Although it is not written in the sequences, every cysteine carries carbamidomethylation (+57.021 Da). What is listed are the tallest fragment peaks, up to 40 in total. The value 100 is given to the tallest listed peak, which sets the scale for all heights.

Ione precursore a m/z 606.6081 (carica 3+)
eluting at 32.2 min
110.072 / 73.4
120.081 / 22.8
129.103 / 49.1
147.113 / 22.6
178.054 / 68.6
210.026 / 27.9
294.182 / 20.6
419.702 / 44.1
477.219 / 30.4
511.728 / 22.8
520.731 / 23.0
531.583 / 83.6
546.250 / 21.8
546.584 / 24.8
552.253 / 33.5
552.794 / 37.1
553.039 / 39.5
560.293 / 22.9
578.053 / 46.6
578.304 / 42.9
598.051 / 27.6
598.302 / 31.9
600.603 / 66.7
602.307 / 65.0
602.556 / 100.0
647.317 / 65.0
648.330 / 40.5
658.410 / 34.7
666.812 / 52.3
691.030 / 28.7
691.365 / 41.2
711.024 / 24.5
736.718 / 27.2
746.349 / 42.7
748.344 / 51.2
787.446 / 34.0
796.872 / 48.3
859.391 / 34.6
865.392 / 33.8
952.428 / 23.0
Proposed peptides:
#1 (-17.03)-QNPYSRHSSMPRPDY (prob. 99%)
Modifications: cyclisation to pyroglutamate on the N-terminus
Source protein: Mucin-13 (MUC13, Q9H3R2)
Protein positions: 498-512
Protein's organism: Homo sapiens
Precursor neutral mass: 1816.802 Da
Order taken from the database: Q1-N2, S5-H7, P11-Y15
Peak assignments:
* 647.32 = y5
* 865.39 = y7
* 952.43 = y8
* 666.81 = y11(2+)
* 748.34 = y12(2+)
* 796.87 = y13(2+)
* 531.58 = y13(3+)
* 477.22 = b8(2+)
* 520.73 = b9(2+)
* 511.73 = b9-H2O(2+)
* 600.60 = precursor-H2O(3+)
* 110.07 = Imm-H

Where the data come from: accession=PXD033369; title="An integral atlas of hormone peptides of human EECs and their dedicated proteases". This one is from Homo sapiens. Sample details: genotype: wild type. Protease treatment was omitted before the peptides were measured. Acquisition instrument: Orbitrap Exploris 480.